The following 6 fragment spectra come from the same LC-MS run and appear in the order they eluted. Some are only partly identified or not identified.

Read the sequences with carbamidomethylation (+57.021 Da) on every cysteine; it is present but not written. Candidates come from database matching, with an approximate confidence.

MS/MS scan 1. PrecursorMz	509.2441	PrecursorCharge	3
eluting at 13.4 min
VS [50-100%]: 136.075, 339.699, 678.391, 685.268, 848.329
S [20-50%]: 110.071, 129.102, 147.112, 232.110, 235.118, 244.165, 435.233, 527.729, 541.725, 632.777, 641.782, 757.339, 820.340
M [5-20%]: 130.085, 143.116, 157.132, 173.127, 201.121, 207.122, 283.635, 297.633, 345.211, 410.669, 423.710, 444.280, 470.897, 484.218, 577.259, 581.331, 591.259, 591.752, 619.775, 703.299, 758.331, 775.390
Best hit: D(-h2o)RVDCGYPHVTPK
ID confidence: weak
Could also be: DRVD(-h2o)CGYPHVTPK [weak]
The fragments leave the site open.
Peak assignments (best match):
136.075,Y immonium
685.268,b6
678.391,y6
848.329,b7
339.699,y6++
641.782,b11++
541.725,b9++
129.102,y1-H2O
820.340,a7
244.165,y2
147.112,y1
435.233,PHVT internal
632.777,b11-H2O++
110.071,H immonium
235.118,PH internal
591.259,b10++
345.211,y3
173.127,VT-CO internal
130.085,y1-NH3
201.121,VT internal
207.122,PH-CO internal
444.280,y4

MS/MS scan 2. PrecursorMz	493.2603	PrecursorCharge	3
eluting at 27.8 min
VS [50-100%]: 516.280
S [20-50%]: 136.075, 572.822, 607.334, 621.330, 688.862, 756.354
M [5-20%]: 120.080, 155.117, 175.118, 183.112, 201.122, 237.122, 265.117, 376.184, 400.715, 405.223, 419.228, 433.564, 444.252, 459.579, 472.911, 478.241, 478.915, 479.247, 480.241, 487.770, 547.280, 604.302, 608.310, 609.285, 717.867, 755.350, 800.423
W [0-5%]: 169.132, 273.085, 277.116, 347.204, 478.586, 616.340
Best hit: TYS(-h2o)LGSALRPSTSR
ID confidence: strong
Matched intensity: 56%
Order not shown by the fragments: A7-R9, P10-S13
Peak assignments:
516.280,y10++
607.334,y12++
136.075,Y immonium
688.862,y13++
572.822,y11++
487.770,y9++
237.122,a2
547.280,y5
155.117,S(-h2o)L-CO internal
265.117,b2
183.112,S(-h2o)L internal
405.223,y12+++
459.579,y13+++
175.118,y1
444.252,y8++

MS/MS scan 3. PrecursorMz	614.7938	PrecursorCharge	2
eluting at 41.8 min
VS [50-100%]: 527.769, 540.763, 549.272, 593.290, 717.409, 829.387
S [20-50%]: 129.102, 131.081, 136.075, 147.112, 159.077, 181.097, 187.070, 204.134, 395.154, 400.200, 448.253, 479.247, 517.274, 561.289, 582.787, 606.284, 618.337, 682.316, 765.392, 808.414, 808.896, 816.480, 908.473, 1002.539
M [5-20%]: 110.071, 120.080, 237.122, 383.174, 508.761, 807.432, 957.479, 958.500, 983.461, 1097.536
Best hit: not identified

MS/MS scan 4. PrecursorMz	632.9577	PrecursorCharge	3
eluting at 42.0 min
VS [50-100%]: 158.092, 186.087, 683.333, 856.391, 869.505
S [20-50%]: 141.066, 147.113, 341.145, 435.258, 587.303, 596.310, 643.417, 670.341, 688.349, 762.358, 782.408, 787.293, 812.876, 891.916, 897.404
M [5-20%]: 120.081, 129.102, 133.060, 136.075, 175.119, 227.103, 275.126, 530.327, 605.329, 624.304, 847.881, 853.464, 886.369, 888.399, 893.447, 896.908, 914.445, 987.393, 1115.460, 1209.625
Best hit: NASTFEDVTQVSSAYQK and a sodium ion in place of a proton (+21.982 Da), position not fixed by the fragments
ID confidence: strong
Peak assignments:
856.391,y15++
158.092,a2
683.333,y6
186.087,b2
812.876,y14++
762.358,y13++
596.310,y5
787.293,b7
147.113,y1
782.408,y7
891.916,y16++
129.102,y1-H2O
886.369,b8
136.075,Y immonium
120.081,F immonium
1115.460,b10
847.881,y15-NH3++
893.447,y8-NH3
987.393,b9
624.304,y11++

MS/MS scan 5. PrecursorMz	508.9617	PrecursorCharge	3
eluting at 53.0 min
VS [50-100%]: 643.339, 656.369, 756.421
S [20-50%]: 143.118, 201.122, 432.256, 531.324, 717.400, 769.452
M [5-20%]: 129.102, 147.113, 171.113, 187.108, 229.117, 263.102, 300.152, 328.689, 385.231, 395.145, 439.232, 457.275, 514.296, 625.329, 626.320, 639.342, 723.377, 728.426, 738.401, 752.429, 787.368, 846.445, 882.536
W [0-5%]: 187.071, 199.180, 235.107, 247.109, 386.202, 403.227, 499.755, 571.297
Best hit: KQSLGELIGT(-h2o)LNAAK
ID confidence: strong
Matched intensity: 71%
Order not shown by the fragments: K1-L4, G9-L11, N12-A14
Peak assignments:
656.369,y7
643.339,b6
756.421,b7
769.452,y8
201.122,y2-NH3
143.118,LG-CO internal
171.113,LG internal
129.102,y1-H2O
385.231,y8++
328.689,y7++
639.342,y7-NH3
514.296,b5
300.152,LGE internal
728.426,a7
625.329,b6-H2O
882.536,y9
752.429,y8-NH3
457.275,b4
147.113,y1
403.227,y4
386.202,y4-NH3
187.071,GE internal

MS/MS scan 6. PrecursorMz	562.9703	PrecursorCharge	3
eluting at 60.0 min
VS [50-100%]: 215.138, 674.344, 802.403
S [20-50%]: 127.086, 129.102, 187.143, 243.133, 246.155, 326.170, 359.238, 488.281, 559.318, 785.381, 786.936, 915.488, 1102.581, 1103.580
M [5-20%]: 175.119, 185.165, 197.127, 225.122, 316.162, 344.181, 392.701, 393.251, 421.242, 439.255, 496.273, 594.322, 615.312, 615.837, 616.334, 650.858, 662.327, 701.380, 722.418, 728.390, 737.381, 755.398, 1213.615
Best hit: ELTIGSK(carb)LQDAEIAR
ID confidence: strong
Matched intensity: 66%
Order not shown by the fragments: E1-L2, I4-K7
Peak assignments:
674.344,y6
802.403,y7
215.138,a2
915.488,y8
559.318,y5
488.281,y4
326.170,b3-H2O
243.133,b2
785.381,y7-NH3
359.238,y3
246.155,y2
392.701,y7-H2O++
225.122,b2-H2O
344.181,b3
439.255,b4-H2O
496.273,b5-H2O
175.119,y1
316.162,GSK(carb) internal
1213.615,y11-NH3
755.398,b7-NH3

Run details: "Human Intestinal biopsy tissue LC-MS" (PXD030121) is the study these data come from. Sample organism: Homo sapiens. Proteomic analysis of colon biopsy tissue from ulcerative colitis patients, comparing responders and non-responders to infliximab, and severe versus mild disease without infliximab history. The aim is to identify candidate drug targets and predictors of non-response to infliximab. Biopsy ground in liquid nitrogen, TCA/acetone precipitation, urea solubilisation, reduction/alkylation, trypsin digestion; EASY-nLC 1200 nanoflow LC, Orbitrap Exploris 480, label-free. Experimental condition: material: colon biopsy tissue; clinical group: severe ulcerative colitis; treatment: none (no infliximab history). Proteins were digested with trypsin. The instrument in this experiment was Orbitrap Exploris 480; ions were fragmented by HCD.